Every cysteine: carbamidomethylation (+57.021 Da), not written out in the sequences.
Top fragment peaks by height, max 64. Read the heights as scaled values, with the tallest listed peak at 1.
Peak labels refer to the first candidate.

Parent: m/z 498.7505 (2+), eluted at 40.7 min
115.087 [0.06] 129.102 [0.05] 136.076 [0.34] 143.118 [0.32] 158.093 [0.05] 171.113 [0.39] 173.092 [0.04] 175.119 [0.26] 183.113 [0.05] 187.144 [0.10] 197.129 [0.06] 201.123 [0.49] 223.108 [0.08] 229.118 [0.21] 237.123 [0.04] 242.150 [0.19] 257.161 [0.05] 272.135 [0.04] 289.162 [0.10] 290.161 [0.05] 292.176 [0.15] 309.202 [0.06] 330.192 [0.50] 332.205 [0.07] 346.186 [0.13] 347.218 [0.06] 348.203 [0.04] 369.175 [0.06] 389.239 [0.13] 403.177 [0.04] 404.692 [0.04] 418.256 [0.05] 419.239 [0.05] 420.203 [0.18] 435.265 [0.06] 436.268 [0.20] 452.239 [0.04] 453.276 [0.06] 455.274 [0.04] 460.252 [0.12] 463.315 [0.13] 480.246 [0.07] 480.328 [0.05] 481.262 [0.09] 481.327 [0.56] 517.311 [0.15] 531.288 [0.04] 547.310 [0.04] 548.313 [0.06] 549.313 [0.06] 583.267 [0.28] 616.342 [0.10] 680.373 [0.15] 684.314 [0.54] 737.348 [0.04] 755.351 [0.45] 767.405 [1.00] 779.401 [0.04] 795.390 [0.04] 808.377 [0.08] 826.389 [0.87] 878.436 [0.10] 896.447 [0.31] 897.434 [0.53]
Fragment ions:
m/z 175.119: y1 +R
m/z 289.162: y3 +GG
m/z 420.203: y4 +M
m/z 583.267: y5 +Y
m/z 684.314: y6 +T
m/z 755.351: y7 +A
m/z 826.389: y8 +A
m/z 897.434: y9 +A
m/z 171.113: b2 +VA
m/z 242.150: b3 +A
m/z 158.093: y1-NH3
m/z 272.135: y3-NH3
m/z 403.177: y4-NH3
m/z 369.175: y7-H2O^2
m/z 808.377: y8-H2O
m/z 404.692: y8-H2O^2
m/z 143.118: a2
m/z 173.092: int. AT
m/z 136.076: Y immonium
Sequence: VAAATYMGGR (high)
PTMs: none
Calculated monoisotopic mass: 995.4859 Da
Mass error: +0.6 ppm
Backbone bonds with an ion: 8 of 9
From protein: Probable endopeptidase Rv2190c (Rv2190c, P9WHU3)
Position in protein: 106-115
Protein's organism: Mycobacterium tuberculosis
Neutral mass: 995.486 Da
Order not fixed by the main ion series: none
Likely interfering peptide: VESYQTLR (2+), giving b2 229.118, y4 517.311, y5 680.373, y6 767.405, y7 896.447

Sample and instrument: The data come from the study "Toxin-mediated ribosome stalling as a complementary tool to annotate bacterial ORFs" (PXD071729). Sample: Mycobacterium tuberculosis H37Rv. Digestion: trypsin. Data were collected on Orbitrap Eclipse.